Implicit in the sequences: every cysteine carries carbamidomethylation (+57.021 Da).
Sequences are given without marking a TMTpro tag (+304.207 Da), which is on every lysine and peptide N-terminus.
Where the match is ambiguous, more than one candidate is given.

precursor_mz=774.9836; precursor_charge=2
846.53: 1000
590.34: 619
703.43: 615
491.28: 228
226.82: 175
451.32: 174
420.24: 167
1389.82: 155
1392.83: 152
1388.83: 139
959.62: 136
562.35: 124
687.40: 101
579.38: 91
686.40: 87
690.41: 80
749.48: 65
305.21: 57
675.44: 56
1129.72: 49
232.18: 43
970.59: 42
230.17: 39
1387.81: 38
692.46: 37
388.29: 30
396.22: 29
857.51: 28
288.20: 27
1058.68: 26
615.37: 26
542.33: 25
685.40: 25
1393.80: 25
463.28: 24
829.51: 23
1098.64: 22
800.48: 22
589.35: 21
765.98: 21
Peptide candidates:
#1 DAVIPGLQK | 50%
#2 DAVIPGIQK | 50%
What each peak is under the best match:
- tag ion, 305.21
- internal PGLQ, 396.22
- b1, 420.24
- y1, 451.32
- a2, 463.28
- b2, 491.28
- a3, 562.35
- y2, 579.38
- b3, 590.34
- y3-NH3, 675.44
- y3, 692.46
- b4, 703.43
- y4, 749.48
- prec-H2O²⁺, 765.98
- b5, 800.48
- y5-NH3, 829.51
- y5, 846.53
- b6, 857.51
- y6, 959.62
- b7, 970.59
- y7, 1058.68
- b8, 1098.64
- y8, 1129.72

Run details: The digest was prepared with trypsin. Instrument: Orbitrap Fusion Lumos.